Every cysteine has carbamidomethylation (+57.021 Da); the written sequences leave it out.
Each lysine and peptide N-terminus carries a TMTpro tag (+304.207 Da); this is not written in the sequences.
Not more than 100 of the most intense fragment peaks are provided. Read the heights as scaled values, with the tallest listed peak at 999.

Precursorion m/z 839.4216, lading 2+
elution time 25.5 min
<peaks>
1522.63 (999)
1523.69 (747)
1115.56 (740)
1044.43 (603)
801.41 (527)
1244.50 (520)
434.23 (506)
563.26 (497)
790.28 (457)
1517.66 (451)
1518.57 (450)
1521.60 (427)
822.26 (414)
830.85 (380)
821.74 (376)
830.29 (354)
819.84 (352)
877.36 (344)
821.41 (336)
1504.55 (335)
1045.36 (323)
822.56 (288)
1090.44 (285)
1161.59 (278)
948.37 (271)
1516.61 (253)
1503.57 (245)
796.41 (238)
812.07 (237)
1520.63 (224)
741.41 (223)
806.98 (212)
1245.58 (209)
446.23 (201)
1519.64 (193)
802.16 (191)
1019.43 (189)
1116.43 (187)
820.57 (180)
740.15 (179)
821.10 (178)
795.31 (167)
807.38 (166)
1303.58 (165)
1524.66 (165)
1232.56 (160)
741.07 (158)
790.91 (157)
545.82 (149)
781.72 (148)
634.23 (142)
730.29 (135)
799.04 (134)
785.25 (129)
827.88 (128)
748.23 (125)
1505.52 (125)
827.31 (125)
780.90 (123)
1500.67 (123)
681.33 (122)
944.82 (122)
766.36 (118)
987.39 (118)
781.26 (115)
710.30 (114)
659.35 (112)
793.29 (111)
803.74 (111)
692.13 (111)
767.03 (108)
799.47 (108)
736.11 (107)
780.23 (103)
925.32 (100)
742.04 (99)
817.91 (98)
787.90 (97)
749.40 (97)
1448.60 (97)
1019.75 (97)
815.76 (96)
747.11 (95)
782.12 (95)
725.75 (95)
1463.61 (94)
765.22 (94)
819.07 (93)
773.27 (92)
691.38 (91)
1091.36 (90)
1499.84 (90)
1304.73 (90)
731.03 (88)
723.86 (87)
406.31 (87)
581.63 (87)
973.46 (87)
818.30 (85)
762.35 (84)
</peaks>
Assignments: 446.23 = y4, 659.35 = y7, 801.41 = y9, 987.39 = y11, 1044.43 = y12, 1115.56 = y13, 1244.50 = y14, 434.23 = b1, 563.26 = b2, 634.23 = b3, 691.38 = b4, 748.23 = b5, 877.36 = b6, 948.37 = b7, 1019.43 = b8, 1090.44 = b9, 1161.59 = b10, 1232.56 = b11, 1303.58 = b12, 406.31 = a1, 730.29 = b5-H2O or y8, 830.85 = precursor-H2O^2+, 1045.36 = y12 isotope, 1091.36 = b9 isotope, 1116.43 = y13 isotope, 1245.58 = y14 isotope, 1304.73 = b12 isotope
Peptide matches:
  EEAGGEAAAAAAAER (prob. 99%)
Modified residues: only the fixed ones | Molecular formula: C62[13C]7H113N19[15N]2O27 | Calculated mass: 1676.8290 Da | Precursor mass error: -0.2 ppm | Matched intensity: 35% | Cleavages seen: 12 of 14 | From protein: AT-rich interactive domain-containing protein 1A (ARID1A, O14497) | Protein positions: 33-47 | Protein's organism: Homo sapiens | Stretches of unproven order: A13-R15

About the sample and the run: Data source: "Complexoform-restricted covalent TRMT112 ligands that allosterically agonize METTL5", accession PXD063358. Organism of origin: Homo sapiens. Experimental condition: strain: Ramos; material: cells; extract: streptavidin enrichment of probe-labelled proteins (protein-directed ABPP); method: TMT multiplex, MS3, Orbitrap; multiplexed conditions: DMSO or competitors FWG-1A, FWG-1B, FWG-2A, FWG-2B (50 µM, 3 h) followed by alkyne probes FWG-3A, FWG-3B, FWG-4A, FWG-4B (10 µM, 1 h); fraction: 01. Proteins were proteolysed with trypsin. Fragmented by CID. Fragment tolerance: 0.5 m/z.